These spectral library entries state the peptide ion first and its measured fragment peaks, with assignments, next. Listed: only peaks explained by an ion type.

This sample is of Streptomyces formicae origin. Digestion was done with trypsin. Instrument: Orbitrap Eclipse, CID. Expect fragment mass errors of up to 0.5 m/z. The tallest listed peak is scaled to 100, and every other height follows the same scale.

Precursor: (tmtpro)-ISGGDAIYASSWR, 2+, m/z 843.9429
390.3	10 "a1"
418.3	27 "b1"
505.3	7 "b2"
535.3	6 "y4"
734.4	47 "b5"
769.4	10 "y6"
805.4	9 "b6"
835.0	32 "precursor-H2O^2"
918.5	24 "b7"
953.5	73 "y8"
954.5	11 "y8 iso1"
1081.6	16 "b8"
1152.7	11 "b9"
1182.6	21 "y11"
1239.6	7 "b10"
1269.6	100 "y12"
1270.5	15 "y12 iso1"
1326.7	7 "b11"
Chance of being right: 0.99

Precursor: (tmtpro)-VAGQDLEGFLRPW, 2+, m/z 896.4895
376.2	9 "a1"
404.2	27 "b1"
475.3	11 "b2"
509.2	11 "y8^2"
745.9	62 "b11^2"
775.5	100 "y6 or b5"
1017.5	95 "y8"
1018.7	14 "y8 iso1"
1074.6	8 "b8"
1132.5	9 "y9"
1317.6	23 "y11"
1334.8	10 "b10"
1388.7	61 "y12"
1389.7	16 "y12 iso1"
1473.8	10 "b11-NH3"
1490.8	7 "b11"
Chance of being right: 0.99

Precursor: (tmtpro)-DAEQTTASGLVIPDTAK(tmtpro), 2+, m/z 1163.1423
420.2	3 "b1"
451.3	5 "y1"
522.4	2 "y2"
620.3	3 "b3"
623.5	15 "y3"
738.5	2 "y4"
748.4	4 "b4"
817.5	4 "y5-H2O"
835.5	94 "y5"
836.5	9 "y5 iso1"
849.5	3 "b5"
932.5	3 "b6-H2O"
948.6	28 "y6"
949.5	3 "y6 iso1"
950.5	5 "b6"
1003.5	4 "b7-H2O"
1021.5	12 "b7"
1047.6	11 "y7"
1090.5	3 "b8-H2O"
1108.6	10 "b8"
1217.7	8 "y9"
1278.7	23 "b10"
1279.6	3 "b10 iso1"
1304.8	12 "y10"
1375.8	5 "y11"
1376.7	2 "y11 iso1"
1377.7	50 "b11"
1472.8	4 "b12-H2O"
1476.8	4 "y12"
1490.8	100 "b12"
1491.8	16 "b12 iso1"
1577.8	4 "y13"
1702.9	10 "b14"
1706.0	3 "y14"
1874.9	3 "b16"
1906.0	4 "y16"
Chance of being right: 0.99

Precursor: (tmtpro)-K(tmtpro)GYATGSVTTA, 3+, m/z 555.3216
191.1	11 "y2"
292.1	14 "y3"
687.0	100 "b8^2"
728.4	8 "b9-H2O^2"
737.4	98 "b1 or b9^2"
Chance of being right: 0.99

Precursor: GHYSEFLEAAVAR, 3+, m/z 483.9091
175.1	10 "y1"
244.1	15 "y5^2"
246.2	32 "y2"
308.7	23 "y6^2"
345.2	74 "y3"
365.2	10 "y7^2"
408.6	11 "b7-H2O^2"
416.2	100 "y4"
417.0	10 "y4 iso1"
417.7	95 "b7^2"
470.3	7 "y5-NH3"
473.1	18 "b8-H2O^2"
487.4	12 "y5"
503.6	9 "y9^2"
508.7	9 "b9-H2O^2"
517.7	94 "b9^2"
553.3	93 "b10^2"
602.7	31 "b11^2"
616.4	57 "y6"
617.3	10 "y6 iso1"
638.2	9 "b12^2"
721.3	33 "b6"
834.3	33 "b7"
835.4	11 "b7 iso1"
963.5	11 "b8"
Chance of being right: 0.99